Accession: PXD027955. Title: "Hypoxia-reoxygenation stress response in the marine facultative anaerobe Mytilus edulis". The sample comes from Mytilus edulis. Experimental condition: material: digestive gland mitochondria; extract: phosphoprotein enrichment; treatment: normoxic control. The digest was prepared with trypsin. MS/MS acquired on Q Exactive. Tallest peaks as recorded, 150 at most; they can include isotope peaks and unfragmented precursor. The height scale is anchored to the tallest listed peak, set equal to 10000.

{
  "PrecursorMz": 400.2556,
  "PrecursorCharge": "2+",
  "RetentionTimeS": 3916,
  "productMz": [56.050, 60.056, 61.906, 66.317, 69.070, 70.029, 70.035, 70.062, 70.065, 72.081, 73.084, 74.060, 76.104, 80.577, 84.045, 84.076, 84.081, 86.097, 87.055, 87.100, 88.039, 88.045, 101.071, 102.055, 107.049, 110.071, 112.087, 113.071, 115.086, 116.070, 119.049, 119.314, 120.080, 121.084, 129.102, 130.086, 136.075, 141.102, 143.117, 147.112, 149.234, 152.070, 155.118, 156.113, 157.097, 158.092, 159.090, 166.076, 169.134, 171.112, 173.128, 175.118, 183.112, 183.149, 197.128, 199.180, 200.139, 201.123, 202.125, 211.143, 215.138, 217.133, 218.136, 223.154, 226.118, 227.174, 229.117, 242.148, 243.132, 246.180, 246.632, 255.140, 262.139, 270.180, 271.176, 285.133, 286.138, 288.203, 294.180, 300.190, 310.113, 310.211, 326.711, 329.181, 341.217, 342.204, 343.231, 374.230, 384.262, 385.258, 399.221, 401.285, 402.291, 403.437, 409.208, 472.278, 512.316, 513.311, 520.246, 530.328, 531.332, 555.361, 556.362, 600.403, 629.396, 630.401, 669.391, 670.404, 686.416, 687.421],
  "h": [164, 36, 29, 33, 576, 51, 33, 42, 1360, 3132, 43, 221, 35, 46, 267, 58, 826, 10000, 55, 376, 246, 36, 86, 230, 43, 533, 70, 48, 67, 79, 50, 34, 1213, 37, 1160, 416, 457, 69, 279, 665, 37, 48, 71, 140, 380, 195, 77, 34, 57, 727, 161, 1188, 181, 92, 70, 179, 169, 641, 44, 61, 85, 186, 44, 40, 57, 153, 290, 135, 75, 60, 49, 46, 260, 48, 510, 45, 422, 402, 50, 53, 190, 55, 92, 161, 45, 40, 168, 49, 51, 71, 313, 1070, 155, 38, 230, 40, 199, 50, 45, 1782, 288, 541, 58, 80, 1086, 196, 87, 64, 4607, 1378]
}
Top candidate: IGVEIIR
Match confidence: secure
PTMs: none
Formula: C36H66N10O10
Precursor error: +0.4 ppm
Explained intensity: 70%
Protein match: Heat shock protein 60 (MEDL_10529, A0A8S3QF81)
Position in protein: 486-492
Order not shown by the fragments: E4-I5
Ion assignments: y1 at 175.118, y2 at 288.203, y4 at 530.328, y5 at 629.396, y6 at 686.416, b2 at 171.112, b3 at 270.180, y1-NH3 at 158.092, y2-NH3 at 271.176, y3-NH3 at 384.262, y4-H2O at 512.316, y6-NH3 at 669.391, a2 at 143.117, internal GV-CO at 129.102, internal GV at 157.097, internal II-CO at 199.180, internal VE-CO at 201.123, internal EI-CO at 215.138, internal II at 227.174, internal VE at 229.117, internal EI at 243.132, internal GVE at 286.138, internal VEI at 342.204, internal GVEI at 399.221, immonium V at 72.081, immonium E-H2O at 84.045, immonium L/I at 86.097, immonium E at 102.055, immonium R-NH3 at 112.087, immonium V 13C at 73.084, immonium L/I 13C at 87.100, internal VE-CO 13C at 202.125, y4 13C at 531.332, y5 13C at 630.401, y6 13C at 687.421